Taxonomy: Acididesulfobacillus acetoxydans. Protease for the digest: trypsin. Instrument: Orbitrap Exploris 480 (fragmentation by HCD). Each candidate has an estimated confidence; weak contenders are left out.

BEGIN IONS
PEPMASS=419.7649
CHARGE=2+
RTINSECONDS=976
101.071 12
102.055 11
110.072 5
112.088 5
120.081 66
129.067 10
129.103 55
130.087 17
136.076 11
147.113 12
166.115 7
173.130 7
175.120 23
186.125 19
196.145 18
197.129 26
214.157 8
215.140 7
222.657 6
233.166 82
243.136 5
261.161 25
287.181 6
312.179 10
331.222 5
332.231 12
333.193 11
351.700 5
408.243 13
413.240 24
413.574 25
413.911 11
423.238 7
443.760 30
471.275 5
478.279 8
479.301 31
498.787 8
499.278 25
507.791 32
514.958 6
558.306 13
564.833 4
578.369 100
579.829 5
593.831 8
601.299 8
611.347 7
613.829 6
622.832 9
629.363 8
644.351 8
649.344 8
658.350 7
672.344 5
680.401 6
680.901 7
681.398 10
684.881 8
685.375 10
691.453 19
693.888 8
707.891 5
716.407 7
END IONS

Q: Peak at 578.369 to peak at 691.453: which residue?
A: Observed difference: 113.084. Matching residue: leucine or isoleucine (L/I). Residue mass: 113.084.

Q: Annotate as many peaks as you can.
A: 147.113 (y1) | 332.231 (y3) | 479.301 (y4) | 578.369 (y5) | 691.453 (y6) | 261.161 (b2) | 129.103 (y1-H2O) | 130.087 (y1-NH3) | 233.166 (a2) | 333.193 (internal FGK) | 120.081 (Imm-F)

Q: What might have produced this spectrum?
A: FIVFGKK (0.99)

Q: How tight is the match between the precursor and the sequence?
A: The computed m/z is 419.7629; the error is therefore +4.7 ppm.